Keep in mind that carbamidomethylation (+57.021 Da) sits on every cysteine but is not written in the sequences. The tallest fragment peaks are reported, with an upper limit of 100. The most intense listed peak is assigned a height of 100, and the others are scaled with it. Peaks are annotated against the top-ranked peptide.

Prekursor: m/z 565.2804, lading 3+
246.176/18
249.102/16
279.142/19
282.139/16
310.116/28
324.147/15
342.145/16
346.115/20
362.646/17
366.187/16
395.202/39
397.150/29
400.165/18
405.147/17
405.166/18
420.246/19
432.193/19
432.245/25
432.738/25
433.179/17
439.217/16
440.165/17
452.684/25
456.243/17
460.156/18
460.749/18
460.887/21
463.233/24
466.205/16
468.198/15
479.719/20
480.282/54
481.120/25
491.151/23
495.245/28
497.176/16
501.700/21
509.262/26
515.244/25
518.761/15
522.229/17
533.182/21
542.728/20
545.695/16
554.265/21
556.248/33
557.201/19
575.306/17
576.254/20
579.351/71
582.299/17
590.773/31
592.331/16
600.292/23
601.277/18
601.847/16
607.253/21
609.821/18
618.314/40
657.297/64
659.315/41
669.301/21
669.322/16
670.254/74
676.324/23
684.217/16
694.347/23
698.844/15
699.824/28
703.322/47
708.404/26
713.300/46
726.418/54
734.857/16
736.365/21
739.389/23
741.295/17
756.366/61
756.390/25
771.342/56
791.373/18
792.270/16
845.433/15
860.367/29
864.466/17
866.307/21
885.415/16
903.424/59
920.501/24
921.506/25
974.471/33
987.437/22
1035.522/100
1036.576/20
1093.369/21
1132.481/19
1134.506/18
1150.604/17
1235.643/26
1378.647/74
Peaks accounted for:
mz,ion
246.18,y2
480.28,y4
579.35,y5
726.42,y6
432.25,y7(2+)
920.50,y8
460.75,y8(2+)
1035.52,y9
1235.64,y11
618.31,y11(2+)
659.32,b6
708.40,y6-H2O
509.26,y9-H2O(2+)
609.82,y11-NH3(2+)
1378.65,y12-NH3
310.12,internal DGH
346.12,internal NAC
432.19,internal ACSL
921.51,y8 iso1
Best match: LNACSLDGHFVFSVK (confidence 99%)
Elemental formula: C76H116N20O22S
Calculated mass: 1692.8294 Da
Mass error: -5.9 ppm
Intensity explained: 27%
Bonds covered: 8 of 14
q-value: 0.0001
Source protein: Zona pellucida sperm-binding protein 4-like (LOC116065541, A0A8D0A457)
Position in protein: 182-196
Neutral mass: 1692.819 Da
Order not shown by the fragments: L1-C4, S5-L6, F12-S13, V14-K15

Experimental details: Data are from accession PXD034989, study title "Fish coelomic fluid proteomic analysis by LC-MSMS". Digestion of the proteins employed trypsin. The mass spectrometer used for acquisition was timsTOF Pro.